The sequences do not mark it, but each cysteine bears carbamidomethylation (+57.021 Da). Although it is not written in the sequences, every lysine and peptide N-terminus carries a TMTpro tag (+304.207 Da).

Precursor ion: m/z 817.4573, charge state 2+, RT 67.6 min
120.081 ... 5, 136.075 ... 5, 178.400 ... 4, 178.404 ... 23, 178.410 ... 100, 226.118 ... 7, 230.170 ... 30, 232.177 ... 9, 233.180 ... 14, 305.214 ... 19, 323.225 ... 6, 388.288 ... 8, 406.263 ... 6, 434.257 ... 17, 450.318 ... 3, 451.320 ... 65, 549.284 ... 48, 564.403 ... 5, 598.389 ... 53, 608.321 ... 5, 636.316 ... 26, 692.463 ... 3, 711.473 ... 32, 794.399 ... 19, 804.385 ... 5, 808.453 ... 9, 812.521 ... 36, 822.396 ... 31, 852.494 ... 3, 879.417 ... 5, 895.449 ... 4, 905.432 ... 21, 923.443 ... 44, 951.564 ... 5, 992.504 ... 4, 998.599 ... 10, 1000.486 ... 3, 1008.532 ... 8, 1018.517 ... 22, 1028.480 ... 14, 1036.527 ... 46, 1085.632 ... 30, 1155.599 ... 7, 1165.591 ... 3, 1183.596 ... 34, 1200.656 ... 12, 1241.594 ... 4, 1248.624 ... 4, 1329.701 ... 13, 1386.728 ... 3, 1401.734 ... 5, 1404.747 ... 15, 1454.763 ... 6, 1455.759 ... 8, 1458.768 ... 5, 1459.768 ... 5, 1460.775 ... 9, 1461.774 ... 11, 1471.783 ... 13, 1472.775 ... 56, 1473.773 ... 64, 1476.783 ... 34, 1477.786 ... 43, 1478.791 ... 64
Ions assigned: 451.320 [y1 +K], 598.389 [y2 +F], 711.473 [y3 +L], 812.521 [y4 +T], 998.599 [y5 +W], 1085.632 [y6 +S], 1200.656 [y7 +D], 434.257 [b1 +E], 549.284 [b2 +D], 636.316 [b3 +S], 822.396 [b4 +W], 923.443 [b5 +T], 1036.527 [b6 +L], 1183.596 [b7 +F], 804.385 [b4-H2O], 905.432 [b5-H2O], 1018.517 [b6-H2O], 1165.591 [b7-H2O], 406.263 [a1], 608.321 [a3], 794.399 [a4], 895.449 [a5], 1008.532 [a6], 1155.599 [a7], 808.453 [parent-H2O²⁺], 120.081 [Imm-F], 305.214 [whole tag]
Possible peptides:
* EDSWTLFK, very high
Mods: only the fixed ones | Theoretical neutral mass: 1632.9009 Da | Precursor mass error: -0.5 ppm | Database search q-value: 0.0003 | Source protein: FMR1-interacting protein NUFIP2 (NUFIP2, Q7Z417) | Protein positions: 331-338 | Stretches of unproven order: none

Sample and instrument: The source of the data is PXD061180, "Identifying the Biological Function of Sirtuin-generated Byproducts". Taxon: Homo sapiens. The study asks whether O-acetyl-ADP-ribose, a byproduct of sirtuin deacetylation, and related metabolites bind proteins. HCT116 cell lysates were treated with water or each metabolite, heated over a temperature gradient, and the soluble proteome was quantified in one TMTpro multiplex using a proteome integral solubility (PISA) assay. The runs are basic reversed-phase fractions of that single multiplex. Sample conditions: strain: HCT116; material: cell lysate; extract: soluble fraction after 48-58 °C heat gradient; multiplexed treatments: water control, O-acetyl-ADP-ribose, ADP-ribose, nicotinamide, NAD, AMP (1 mM each). Proteins were cut into peptides with trypsin. Acquisition: HCD on Orbitrap Fusion Lumos.